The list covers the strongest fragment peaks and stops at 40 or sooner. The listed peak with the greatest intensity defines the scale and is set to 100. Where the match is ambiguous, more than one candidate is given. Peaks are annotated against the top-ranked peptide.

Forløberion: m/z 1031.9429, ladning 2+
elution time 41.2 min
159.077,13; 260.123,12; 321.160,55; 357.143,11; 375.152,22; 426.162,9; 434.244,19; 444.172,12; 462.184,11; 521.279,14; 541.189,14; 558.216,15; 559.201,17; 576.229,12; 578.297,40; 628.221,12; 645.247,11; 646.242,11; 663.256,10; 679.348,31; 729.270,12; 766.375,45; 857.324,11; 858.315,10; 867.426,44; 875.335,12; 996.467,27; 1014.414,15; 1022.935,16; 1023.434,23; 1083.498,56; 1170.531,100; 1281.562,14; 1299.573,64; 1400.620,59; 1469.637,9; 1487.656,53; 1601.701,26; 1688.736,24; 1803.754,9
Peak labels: 321.160 [y2 +C[Propionamide]K] | 434.244 [y3 +L] | 521.279 [y4 +S] | 578.297 [y5 +G] | 679.348 [y6 +T] | 766.375 [y7 +S] | 867.426 [y8 +T] | 996.467 [y9 +E] | 1083.498 [y10 +S] | 1170.531 [y11 +S] | 1299.573 [y12 +E] | 1400.620 [y13 +T] | 1487.656 [y14 +S] | 1601.701 [y15 +N] | 1688.736 [y16 +S] | 1803.754 [y17 +D] | 159.077 [b2 +TG] | 260.123 [b3 +T] | 375.152 [b4 +D] | 462.184 [b5 +S] | 576.229 [b6 +N] | 663.256 [b7 +S] | 1281.562 [y12-H2O] | 1469.637 [y14-H2O] | 357.143 [b4-H2O] | 444.172 [b5-H2O] | 558.216 [b6-H2O] | 559.201 [b6-NH3] | 645.247 [b7-H2O] | 646.242 [b7-NH3] | 875.335 [b9-H2O] | 1022.935 [p-H2O 2+] | 1023.434 [p-NH3 2+]
Candidate peptides: {"TGTDSNSTESSETSTGSLC[Propionamide]K": "99%"}
Elemental formula: C78H131N23O40S
Matched intensity: 92%
Cleavages seen: 17 of 19
Source protein: Formin-binding protein 4 (FNBP4, Q8N3X1)
Position in protein: 655-674
Species: Homo sapiens
Neutral mass: 2061.871 Da
Order taken from the database: T1-G2, C19-K20

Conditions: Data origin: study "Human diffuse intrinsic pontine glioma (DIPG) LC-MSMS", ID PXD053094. Source organism: Homo sapiens. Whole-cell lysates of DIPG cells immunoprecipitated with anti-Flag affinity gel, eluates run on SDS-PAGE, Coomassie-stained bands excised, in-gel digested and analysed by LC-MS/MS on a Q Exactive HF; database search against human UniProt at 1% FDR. Sample details: material: anti-Flag immunoprecipitate from whole-cell lysate; extract: Flag affinity pull-down, SDS-PAGE gel bands. Proteins were proteolysed with trypsin. Precursors were fragmented using HCD; instrument: Q Exactive HF.